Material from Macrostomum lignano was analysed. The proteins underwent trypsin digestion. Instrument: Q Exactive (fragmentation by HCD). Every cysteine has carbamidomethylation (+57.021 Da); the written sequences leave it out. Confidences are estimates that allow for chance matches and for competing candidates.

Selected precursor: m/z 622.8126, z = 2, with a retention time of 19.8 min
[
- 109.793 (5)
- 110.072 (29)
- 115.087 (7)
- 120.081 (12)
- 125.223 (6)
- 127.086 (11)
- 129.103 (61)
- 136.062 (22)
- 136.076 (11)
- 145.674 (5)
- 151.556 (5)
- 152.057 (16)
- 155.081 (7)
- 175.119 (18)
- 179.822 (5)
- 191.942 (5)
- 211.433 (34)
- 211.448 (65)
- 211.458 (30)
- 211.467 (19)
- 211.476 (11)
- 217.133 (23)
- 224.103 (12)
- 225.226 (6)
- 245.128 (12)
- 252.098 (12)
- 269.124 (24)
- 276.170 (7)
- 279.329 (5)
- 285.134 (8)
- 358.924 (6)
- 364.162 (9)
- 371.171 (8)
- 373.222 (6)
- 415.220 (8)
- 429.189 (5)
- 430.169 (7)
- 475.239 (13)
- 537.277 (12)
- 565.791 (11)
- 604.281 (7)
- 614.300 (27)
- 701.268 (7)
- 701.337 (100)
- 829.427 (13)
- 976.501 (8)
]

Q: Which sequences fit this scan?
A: NGPFKPEHYR
Confidence in the match: firm, 99%
Also possible: nothing close

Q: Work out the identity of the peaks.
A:
701.337  y5
110.072  immonium H
614.300  precursor-NH3++
269.124  b3
217.133  int PF-CO
175.119  y1
475.239  y3
829.427  y6
252.098  b3-NH3
120.081  immonium F
537.277  y8++
245.128  int PF
127.086  int GP-CO
136.076  immonium Y
565.791  y9++
364.162  int PEH
415.220  y6++
976.501  y7
155.081  int GP
276.170  int FK
430.169  int EHY
604.281  y4
373.222  int PFK

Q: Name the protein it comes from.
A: Adenosylhomocysteinase (BOX15_Mlig007282g1, A0A267DL78), residues 419 to 428 (shared; other genes: 2).